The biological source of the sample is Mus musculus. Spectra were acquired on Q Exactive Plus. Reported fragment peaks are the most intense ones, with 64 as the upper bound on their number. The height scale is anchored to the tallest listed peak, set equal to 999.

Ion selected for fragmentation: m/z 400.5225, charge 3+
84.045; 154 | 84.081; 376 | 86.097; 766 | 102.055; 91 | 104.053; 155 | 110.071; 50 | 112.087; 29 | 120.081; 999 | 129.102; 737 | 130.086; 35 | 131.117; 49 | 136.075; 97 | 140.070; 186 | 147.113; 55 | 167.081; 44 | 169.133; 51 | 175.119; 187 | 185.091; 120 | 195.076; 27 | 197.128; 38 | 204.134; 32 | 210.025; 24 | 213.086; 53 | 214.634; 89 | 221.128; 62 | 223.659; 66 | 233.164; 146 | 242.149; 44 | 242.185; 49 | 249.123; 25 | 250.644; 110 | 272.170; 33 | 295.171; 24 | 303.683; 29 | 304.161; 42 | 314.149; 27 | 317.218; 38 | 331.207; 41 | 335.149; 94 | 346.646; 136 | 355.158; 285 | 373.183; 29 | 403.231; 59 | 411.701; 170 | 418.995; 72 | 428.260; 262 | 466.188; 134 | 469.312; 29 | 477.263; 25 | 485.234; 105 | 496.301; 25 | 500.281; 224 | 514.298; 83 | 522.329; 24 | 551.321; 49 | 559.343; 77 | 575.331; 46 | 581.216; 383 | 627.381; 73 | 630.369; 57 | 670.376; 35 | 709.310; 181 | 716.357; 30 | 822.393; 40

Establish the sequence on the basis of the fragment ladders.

The uncharged mass of the precursor at m/z 400.5225 (3+) is 1198.546 Da.

y-ion ladder, read starting at the C-terminus, from H2O plus a proton (19.018):
y1 175.119: +156.101 = R
y2 335.149: +160.030 = C(+57.02)
y3 466.188: +131.039 = M
y4 581.216: +115.028 = D
y5 709.310: +128.094 = K
y6 822.393: +113.083 = L/I
Step from the final y ion to the whole peptide (MH+): 377.16 = an unread stretch

Reading, N- to C-terminus: [377.16]LKDMC[Carbamidomethyl]R (unresolved stretches are given as masses). I and L are not distinguished.

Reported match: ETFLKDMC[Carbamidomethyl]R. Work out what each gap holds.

Gap 377.16 -> ETF (377.159)
Total: 1198.547 Da calculated, 1198.546 Da from the precursor.

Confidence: firm
Peak annotations:
* 120.081 = F immonium
* 86.097 = L/I immonium
* 581.216 = y4
* 84.081 = K-17 immonium
* 355.158 = y5^2+
* 175.119 = y1
* 709.310 = y5
* 411.701 = y6^2+
* 104.053 = M immonium
* 84.045 = E-18 immonium
* 346.646 = y5-17^2+
* 466.188 = y3
* 485.234 = y7^2+
* 335.149 = y2
* 102.055 = a1
* 221.128 = internal-TF-28
* 213.086 = b2-18
* 242.185 = internal-LK
* 822.393 = y6
* 716.357 = b6-18
* 112.087 = R-17 immonium
* 249.123 = internal-TF